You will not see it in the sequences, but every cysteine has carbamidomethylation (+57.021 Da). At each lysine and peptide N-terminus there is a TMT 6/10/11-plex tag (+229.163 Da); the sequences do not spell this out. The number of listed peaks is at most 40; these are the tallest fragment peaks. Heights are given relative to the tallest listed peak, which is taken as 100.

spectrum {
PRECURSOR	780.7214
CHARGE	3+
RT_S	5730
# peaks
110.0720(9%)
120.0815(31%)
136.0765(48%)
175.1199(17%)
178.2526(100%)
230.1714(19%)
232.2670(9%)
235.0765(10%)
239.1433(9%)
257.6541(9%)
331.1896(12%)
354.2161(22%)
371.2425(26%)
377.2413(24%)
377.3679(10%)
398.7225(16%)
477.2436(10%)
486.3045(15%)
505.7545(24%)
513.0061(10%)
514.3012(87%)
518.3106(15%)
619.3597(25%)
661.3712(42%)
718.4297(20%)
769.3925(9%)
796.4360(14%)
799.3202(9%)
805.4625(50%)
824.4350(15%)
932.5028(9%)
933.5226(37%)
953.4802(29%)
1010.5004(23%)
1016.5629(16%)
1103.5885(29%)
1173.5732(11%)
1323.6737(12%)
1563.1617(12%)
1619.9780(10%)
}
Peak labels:
  175.12 y(1) +R
  371.24 y(3) +PV
  518.31 y(4) +F
  619.36 y(5) +T
  718.43 y(6) +V
  805.46 y(7) +S
  933.52 y(8) +Q
  377.24 b(1) +F
  514.30 b(2) +H
  257.65 b(2)^2+
  661.37 b(3) +F
  331.19 b(3)^2+
  824.44 b(4) +Y
  953.48 b(5) +E
  477.24 b(5)^2+
  1010.50 b(6) +G
  505.75 b(6)^2+
  1173.57 b(7) +Y
  354.22 y(3)-NH3
  1016.56 y(9)-CH4SO
  1103.59 y(10)-CH4SO
  1323.67 y(12)-CH4SO
  486.30 a(2)
  796.44 a(4)
  235.08 int(SM(ox))
  110.07 Imm-H
  120.08 Imm-F
  136.08 Imm-Y
  230.17 whole tag
Call: FHFYEGYSM(ox)QSVTFPVR (99%)
Mods: oxidation on M9; Molecular formula: C107[13C]4H155N24[15N]O29S; Monoisotopic mass: 2339.1248 Da; Precursor mass error: +7.5 ppm; Bonds covered: 14 of 16; Protein: Purine nucleoside phosphorylase (Dhaf_3448, B8FPN4); Residues: 86-102; Order not fixed by the main ion series: S8-M9, P15-V16

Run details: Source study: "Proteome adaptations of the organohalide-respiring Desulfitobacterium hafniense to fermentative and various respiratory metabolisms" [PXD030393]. The sample derives from Desulfitobacterium hafniense DCB-2. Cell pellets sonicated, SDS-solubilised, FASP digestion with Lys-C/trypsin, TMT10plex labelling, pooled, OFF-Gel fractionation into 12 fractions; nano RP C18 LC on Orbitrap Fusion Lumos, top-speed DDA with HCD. Conditions of this sample: strain: DCB-2; material: cells; extract: OFF-Gel peptide fraction; fraction: 09. Digest: trypsin. The instrument in this experiment was Orbitrap Fusion Lumos; ions were fragmented by HCD.